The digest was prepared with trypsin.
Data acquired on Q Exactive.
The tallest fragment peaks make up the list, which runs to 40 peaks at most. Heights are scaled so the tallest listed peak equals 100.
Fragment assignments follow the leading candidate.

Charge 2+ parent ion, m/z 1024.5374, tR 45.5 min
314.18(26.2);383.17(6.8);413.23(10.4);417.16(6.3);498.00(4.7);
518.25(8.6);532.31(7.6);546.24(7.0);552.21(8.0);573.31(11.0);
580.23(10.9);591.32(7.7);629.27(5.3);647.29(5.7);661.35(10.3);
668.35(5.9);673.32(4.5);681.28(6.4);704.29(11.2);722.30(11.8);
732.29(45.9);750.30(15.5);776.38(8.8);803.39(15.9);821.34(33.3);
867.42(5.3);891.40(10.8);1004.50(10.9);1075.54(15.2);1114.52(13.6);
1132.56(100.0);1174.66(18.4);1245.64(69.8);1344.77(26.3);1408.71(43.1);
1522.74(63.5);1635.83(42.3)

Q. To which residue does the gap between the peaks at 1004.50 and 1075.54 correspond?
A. Spacing 71.04 -> alanine (A), residue mass 71.04.

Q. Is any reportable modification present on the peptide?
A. No, there is none to report.

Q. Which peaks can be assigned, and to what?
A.
* 314.18 = b3+
* 532.31 = y5+
* 661.35 = y6+
* 776.38 = y7+
* 891.40 = y8+
* 1004.50 = y9+
* 1075.54 = y10+
* 1114.52 = y11-H2O+
* 1132.56 = y11+
* 1245.64 = y12+
* 1408.71 = y13+
* 1522.74 = y14+
* 1635.83 = y15+

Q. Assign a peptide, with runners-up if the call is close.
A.
#1 ALEVLNYLGALDDEGNLTK [very high, 99%]

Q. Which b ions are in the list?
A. b3.

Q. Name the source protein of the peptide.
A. Probable pre-mRNA-splicing factor ATP-dependent RNA helicase DEAH3 (At2g47250, O22899), residues 470 to 488; the same sequence is also encoded elsewhere (other genes: 2).

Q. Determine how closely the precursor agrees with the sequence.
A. Error in ppm: +6.3 (calculated m/z 1024.5310).